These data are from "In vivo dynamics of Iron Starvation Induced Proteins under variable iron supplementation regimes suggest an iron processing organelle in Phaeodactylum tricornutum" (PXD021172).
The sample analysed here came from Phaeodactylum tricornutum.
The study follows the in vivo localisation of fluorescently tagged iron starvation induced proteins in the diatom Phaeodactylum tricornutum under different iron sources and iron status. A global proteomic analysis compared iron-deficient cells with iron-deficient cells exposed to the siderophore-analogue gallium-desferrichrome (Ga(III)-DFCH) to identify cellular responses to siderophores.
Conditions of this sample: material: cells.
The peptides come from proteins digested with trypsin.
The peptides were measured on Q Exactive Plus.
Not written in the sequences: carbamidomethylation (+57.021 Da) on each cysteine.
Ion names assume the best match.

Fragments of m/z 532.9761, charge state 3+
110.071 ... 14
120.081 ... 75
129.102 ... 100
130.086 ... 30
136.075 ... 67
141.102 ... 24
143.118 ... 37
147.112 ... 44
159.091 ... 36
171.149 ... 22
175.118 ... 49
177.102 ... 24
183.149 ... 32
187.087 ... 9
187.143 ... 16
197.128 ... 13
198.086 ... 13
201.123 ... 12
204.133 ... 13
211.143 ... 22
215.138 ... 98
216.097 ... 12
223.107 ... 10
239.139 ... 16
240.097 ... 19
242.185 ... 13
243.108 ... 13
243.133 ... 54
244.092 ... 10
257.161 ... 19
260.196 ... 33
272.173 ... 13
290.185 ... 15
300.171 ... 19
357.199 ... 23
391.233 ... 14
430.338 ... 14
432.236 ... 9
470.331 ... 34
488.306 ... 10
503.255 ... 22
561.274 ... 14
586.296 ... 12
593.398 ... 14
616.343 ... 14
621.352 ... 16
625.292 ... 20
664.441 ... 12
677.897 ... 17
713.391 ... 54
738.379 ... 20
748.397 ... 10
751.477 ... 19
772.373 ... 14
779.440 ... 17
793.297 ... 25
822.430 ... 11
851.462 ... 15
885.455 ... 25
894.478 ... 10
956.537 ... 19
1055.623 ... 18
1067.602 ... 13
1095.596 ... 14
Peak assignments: 147.11 = y1, 260.20 = y2, 187.14 = y3 2+, 470.33 = y4, 1055.62 = y9, 621.35 = y10 2+, 677.90 = y11 2+, 243.13 = b2, 129.10 = y1-H2O, 130.09 = y1-NH3, 242.19 = y2-H2O, 738.38 = b6-NH3, 215.14 = a2, 159.09 = immonium W
Possible peptides:
- LELWVNTRDPILK: 99%
Calculated monoisotopic mass: 1595.9035 Da; Precursor mass error: +1.8 ppm; Intensity explained: 35%; Cleavages seen: 7 of 12; From protein: Eukaryotic translation initiation factor 4E (PHATRDRAFT_44459, B7FU68)